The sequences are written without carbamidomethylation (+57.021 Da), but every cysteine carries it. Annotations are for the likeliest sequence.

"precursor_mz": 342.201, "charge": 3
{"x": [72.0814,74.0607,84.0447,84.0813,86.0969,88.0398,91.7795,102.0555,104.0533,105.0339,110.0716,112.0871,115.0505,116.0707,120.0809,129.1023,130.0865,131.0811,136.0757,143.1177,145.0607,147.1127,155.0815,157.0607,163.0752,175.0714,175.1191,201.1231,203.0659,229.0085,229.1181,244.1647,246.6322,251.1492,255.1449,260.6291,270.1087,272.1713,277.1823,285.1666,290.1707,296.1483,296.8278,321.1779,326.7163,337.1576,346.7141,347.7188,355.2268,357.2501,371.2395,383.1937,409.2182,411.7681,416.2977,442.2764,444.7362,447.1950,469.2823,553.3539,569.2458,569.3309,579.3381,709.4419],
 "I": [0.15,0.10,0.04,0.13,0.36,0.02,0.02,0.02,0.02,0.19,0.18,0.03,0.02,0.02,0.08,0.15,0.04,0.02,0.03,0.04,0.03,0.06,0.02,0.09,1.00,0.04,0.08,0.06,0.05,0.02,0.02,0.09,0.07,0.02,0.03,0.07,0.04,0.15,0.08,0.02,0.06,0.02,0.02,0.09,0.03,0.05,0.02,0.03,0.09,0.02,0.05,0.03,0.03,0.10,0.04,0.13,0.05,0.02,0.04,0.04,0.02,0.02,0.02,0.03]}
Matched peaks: 147.1127 is y1 +K | 74.0607 is y1^2 | 416.2977 is y3 +LR | 553.3539 is y4 +H | 277.1823 is y4^2 | 326.7163 is y5^2 +V | 709.4419 is y6 +G | 355.2268 is y6^2 | 411.7681 is y7^2 +L | 469.2823 is y8^2 +D | 203.0659 is b2 +SD | 129.1023 is y1-18 | 130.0865 is y1-17 | 346.7141 is y6-17^2 | 296.1483 is b6-18^2 | 175.0714 is a2 | 72.0814 is V immonium | 84.0813 is K-17 immonium | 86.0969 is L/I immonium | 88.0398 is D immonium | 110.0716 is H immonium | 112.0871 is R-17 immonium
Rank 1: SDLGVHLRK [0.99]
Modifications: none
Formula: C44H77N15O13
Explained intensity: 38%
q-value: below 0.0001
Protein match: Transcriptional repressor CTCF (Ctcf, Q61164)
Species: Mus musculus
Observed mass: 1023.581 Da
Residues the ladder does not order: L7-R8

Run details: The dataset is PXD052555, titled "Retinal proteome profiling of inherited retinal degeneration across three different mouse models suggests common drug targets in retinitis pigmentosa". Species sampled: Mus musculus. Experimental condition: material: retina; genotype: wild type; health: healthy; time: postnatal day 38; setting: dark rearing to postnatal day 28, then cyclic light rearing for 9 days; sex: male. Cleavage enzyme: trypsin. Instrument: Q Exactive, HCD.